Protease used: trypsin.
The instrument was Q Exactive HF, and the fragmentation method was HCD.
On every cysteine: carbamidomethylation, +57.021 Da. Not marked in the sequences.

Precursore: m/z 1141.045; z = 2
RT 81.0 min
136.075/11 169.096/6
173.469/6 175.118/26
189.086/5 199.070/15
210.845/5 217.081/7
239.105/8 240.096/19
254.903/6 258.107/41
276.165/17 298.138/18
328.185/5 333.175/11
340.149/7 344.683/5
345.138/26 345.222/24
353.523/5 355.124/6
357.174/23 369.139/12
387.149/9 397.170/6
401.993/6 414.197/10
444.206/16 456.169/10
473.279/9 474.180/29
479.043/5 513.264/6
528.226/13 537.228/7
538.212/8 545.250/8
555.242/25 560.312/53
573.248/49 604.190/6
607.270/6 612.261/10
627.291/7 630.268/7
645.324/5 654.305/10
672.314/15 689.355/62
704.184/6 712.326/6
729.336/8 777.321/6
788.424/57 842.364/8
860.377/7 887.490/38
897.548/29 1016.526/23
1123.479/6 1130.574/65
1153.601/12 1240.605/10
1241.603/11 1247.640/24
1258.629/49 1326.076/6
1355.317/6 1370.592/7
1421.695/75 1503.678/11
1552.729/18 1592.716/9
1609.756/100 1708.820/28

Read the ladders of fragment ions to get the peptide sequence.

The precursor at m/z 1141.045 with charge 2+ has a neutral mass of 2280.075 Da.

y series from the C-terminal end, starting value H2O + H+ (19.018):
y1 175.118: +156.100 = R
y3 345.222: +170.104 = tentatively A + V, or G + L/I, order unknown
y4 473.279: +128.057 = Q
y5 560.312: +87.033 = S
y6 689.355: +129.043 = E
y7 788.424: +99.069 = V
y8 887.490: +99.066 = V
y9 1016.526: +129.036 = E
y10 1130.574: +114.048 = N
y11 1258.629: +128.055 = Q
y12 1421.695: +163.066 = Y
y13 1552.729: +131.034 = M
y14 1609.756: +57.027 = G
y15 1708.820: +99.064 = V
The whole peptide (MH+) lies 572.26 above the last y ion, matching a stretch that the mass alone does not identify

We read the b series from the N-terminus, starting from a proton (1.007):
b 444.206: +443.199 = a stretch that the mass alone does not identify
b 573.248: +129.042 = E
b 672.314: +99.066 = V
b 729.336: +57.022 = G
b 860.377: +131.041 = M
b 1592.716: +732.339 = a stretch that the mass alone does not identify

Putting the steps together: [443.199 Da]EVGMYQNEVVESQ[170.104 Da]R. This is not a full sequence.

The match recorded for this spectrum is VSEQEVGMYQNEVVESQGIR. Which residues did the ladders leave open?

443.199 Da is VSEQ, whose residues add up to 443.202.
170.104 Da is GI, whose residues add up to 170.106.
Calculated mass 2280.069 Da; observed 2280.075 Da.

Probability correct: 0.99
Fragment ions:
136.075 imm Y
169.096 b2-H2O
175.118 y1
189.086 internal-SE-CO
199.070 internal-SE-H2O
217.081 internal-SE
240.096 internal-EQ-H2O
258.107 internal-EQ
298.138 b3-H2O
328.185 internal-EVV
345.138 internal-SEQ
345.222 y3
357.174 internal-QEV
369.139 internal-EQE-H2O
387.149 internal-EQE
414.197 internal-QEVG
444.206 b4
473.279 y4
474.180 internal-SEQE
545.250 a5
555.242 b5-H2O
560.312 y5
573.248 b5
654.305 b6-H2O
672.314 b6
689.355 y6
729.336 b7
788.424 y7
842.364 b8-H2O
860.377 b8
887.490 y8
1016.526 y9
1130.574 y10
1241.603 y11-NH3
1258.629 y11
1421.695 y12
1552.729 y13
1592.716 b14
1609.756 y14
1708.820 y15